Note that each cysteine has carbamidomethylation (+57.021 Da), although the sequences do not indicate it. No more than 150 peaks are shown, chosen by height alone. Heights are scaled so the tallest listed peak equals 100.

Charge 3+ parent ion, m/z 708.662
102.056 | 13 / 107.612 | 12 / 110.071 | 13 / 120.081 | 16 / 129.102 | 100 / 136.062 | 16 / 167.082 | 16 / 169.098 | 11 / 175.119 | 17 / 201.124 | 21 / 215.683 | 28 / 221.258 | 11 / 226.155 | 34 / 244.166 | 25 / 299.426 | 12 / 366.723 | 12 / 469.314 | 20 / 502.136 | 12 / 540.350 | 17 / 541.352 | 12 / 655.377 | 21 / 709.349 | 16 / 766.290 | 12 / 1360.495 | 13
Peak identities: none
Best hit: none found
Precursor neutral mass: 2122.964 Da

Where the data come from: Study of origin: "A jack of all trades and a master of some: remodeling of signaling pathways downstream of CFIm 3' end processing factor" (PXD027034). Origin (species): Homo sapiens. Sample details: material: cultured cells (cell line). These spectra were measured on Q Exactive HF.